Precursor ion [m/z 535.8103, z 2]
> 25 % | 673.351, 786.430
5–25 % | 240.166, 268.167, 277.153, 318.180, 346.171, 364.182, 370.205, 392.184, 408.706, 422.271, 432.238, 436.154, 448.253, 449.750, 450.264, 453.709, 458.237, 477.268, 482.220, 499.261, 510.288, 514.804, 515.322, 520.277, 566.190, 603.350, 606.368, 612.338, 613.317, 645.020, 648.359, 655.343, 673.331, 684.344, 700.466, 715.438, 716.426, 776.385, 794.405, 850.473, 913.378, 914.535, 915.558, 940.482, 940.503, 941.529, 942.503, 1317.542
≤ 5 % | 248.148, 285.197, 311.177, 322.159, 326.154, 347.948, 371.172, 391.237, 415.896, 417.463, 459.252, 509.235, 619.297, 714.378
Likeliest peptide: LK(carb)LYSLYK [75%] / (carb)-LKLYSLYK [15%]
Identified fragments for the first candidate: {"510.29": "y4", "673.35": "y5 +Y", "786.43": "y6 +L", "648.36": "b5", "655.34": "y5-H2O", "940.50": "y7-NH3", "268.17": "b2-NH3", "346.17": "int LYS-H2O", "364.18": "int LYS", "448.25": "int K(carb)LY", "477.27": "int LYSL"}

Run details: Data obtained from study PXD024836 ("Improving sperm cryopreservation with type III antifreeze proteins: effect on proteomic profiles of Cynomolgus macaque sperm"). Conditions of this sample: organism: Macaca fascicularis; material: sperm. The sample was digested using trypsin. Instrument: timsTOF Pro.